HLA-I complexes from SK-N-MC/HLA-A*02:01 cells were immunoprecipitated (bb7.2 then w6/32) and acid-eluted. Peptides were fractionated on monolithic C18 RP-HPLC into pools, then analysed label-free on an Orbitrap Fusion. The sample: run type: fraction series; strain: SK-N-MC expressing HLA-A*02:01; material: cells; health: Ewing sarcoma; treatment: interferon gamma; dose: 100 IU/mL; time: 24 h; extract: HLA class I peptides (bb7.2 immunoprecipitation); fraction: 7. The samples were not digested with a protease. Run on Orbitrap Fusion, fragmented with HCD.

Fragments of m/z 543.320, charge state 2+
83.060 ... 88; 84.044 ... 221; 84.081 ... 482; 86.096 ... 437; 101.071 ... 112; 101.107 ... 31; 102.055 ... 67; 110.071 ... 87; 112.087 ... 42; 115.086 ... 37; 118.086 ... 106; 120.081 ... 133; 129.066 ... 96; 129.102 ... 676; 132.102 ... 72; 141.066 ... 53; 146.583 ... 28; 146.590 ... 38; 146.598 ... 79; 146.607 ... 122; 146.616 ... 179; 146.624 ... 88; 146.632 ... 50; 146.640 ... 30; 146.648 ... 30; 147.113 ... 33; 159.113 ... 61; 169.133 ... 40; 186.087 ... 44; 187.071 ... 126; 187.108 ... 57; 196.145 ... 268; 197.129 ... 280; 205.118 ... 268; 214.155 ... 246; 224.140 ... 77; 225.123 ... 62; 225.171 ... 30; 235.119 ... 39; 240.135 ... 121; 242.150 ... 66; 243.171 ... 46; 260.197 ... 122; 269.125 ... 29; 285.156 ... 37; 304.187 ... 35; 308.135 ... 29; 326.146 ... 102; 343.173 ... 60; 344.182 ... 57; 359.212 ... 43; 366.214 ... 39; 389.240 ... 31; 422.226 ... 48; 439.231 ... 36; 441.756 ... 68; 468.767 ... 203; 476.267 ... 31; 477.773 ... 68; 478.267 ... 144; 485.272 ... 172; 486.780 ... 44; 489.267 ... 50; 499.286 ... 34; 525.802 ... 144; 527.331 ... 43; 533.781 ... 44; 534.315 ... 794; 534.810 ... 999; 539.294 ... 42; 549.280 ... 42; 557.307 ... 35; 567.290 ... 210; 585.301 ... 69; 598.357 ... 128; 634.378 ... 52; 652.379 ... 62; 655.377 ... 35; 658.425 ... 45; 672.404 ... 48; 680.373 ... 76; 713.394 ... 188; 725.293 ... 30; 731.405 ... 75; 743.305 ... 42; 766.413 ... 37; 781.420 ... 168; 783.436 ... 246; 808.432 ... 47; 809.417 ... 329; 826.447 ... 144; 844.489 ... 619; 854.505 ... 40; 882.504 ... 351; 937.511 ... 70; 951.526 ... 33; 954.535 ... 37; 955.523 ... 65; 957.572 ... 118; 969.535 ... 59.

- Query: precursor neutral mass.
  1084.625 Da [(m/z − 1.00728) × 2].

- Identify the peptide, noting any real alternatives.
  {"QLGERIEKL": "near certain"}

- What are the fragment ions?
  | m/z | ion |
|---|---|
| 132.102 | y1 |
| 260.197 | y2 |
| 389.240 | y3 |
| 658.425 | y5 |
| 844.489 | y7 |
| 957.572 | y8 |
| 242.150 | b2 |
| 826.447 | b7 |
| 954.535 | b8 |
| 477.773 | b8^2 |
| 243.171 | y2-17 |
| 224.140 | b2-18 |
| 225.123 | b2-17 |
| 567.290 | b5-17 |
| 680.373 | b6-17 |
| 808.432 | b7-18 |
| 809.417 | b7-17 |
| 937.511 | b8-17 |
| 468.767 | b8-18^2 |
| 101.071 | a1 |
| 214.155 | a2 |
| 534.315 | precursor-18^2 |
| 534.810 | precursor-17^2 |
| 187.071 | int GE |
| 343.173 | int GER |
| 527.331 | int RIEK |
| 84.044 | immonium E-18 |
| 84.081 | immonium K-17 |
| 86.096 | immonium L/I |
| 101.107 | immonium K |
| 102.055 | immonium E |
| 112.087 | immonium R-17 |
Further peaks fit a co-eluting peptide: KLQEVGQVSV, charge 2, m/z 543.81; its peaks: y1 118.086, y2 205.118, y3 304.187, y5 489.267, b4 499.286, b5 598.357, b6 655.377, b7 783.436, b8 882.504, b9 969.535